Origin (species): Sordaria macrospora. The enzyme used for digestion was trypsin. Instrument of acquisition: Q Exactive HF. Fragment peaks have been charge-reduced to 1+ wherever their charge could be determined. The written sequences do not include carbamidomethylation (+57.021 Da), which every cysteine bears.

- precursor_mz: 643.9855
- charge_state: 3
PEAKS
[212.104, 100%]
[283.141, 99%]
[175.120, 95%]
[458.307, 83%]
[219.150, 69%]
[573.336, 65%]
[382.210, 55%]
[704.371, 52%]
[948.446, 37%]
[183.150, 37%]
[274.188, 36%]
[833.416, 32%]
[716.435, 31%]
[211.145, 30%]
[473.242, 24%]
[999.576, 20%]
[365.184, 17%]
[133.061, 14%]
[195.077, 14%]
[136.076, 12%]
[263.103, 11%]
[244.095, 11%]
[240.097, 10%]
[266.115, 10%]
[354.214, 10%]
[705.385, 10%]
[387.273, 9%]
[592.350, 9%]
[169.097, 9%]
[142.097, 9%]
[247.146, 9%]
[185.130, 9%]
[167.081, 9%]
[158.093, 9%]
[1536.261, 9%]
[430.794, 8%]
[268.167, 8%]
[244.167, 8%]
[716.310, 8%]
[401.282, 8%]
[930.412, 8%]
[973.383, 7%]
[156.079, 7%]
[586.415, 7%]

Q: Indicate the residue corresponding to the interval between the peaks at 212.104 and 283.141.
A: It works out to 71.037, which fits alanine (A) (residue mass 71.037).

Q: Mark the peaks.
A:
158.09,y1-NH3
169.10,int. PA
175.12,y1
183.15,int. PL-CO
185.13,int. AI
195.08,b2-NH3
211.15,int. PL
212.10,b2
244.10,int. DQ
263.10,int. FD
266.12,b3-NH3
268.17,int. PAV
274.19,y2
283.14,b3
354.21,a4
365.18,b4-NH3
382.21,b4
387.27,y3
458.31,y4
473.24,int. PLFD
573.34,y5
592.35,b6
704.37,y6
833.42,y7
948.45,y8

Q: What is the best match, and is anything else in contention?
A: NPAVPLFDQDEMDAIVR (confidence 0.99)

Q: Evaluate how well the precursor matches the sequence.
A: The deviation from the calculated m/z of 643.9840 is +2.3 ppm.